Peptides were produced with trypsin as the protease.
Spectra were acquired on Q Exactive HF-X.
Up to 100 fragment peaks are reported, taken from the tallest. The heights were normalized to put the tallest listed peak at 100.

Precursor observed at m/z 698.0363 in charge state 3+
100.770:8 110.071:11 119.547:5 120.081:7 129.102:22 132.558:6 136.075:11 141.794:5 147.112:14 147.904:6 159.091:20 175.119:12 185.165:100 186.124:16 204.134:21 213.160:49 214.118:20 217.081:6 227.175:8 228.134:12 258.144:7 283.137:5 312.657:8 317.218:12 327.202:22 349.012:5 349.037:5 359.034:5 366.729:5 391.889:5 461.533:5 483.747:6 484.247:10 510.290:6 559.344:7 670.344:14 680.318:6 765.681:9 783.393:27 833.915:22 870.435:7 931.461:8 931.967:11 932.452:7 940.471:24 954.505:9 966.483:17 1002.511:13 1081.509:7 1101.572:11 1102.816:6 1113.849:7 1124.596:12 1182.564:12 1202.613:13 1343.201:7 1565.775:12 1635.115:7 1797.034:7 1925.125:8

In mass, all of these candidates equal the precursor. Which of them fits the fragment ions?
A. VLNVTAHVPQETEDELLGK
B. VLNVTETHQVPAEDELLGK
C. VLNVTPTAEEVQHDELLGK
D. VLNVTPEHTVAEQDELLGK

Candidate D.

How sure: secure, 99%
Fragment assignments: y1+ 147.112; y2+ 204.134; y3+ 317.218; y5+ 559.344; y9+ 1002.511; y10+ 1101.572; y11+ 1202.613; y12++ 670.344; y14+ 1565.775; y14++ 783.393; y15++ 833.915; y17++ 940.471; b2+ 213.160; b3+ 327.202; y1-H2O+ 129.102; y2-H2O+ 186.124; y17-NH3++ 931.967; b5-NH3+ 510.290; a2+ 185.165; internal-NV 214.118; internal-LL 227.175; internal-LN 228.134; Imm-H 110.071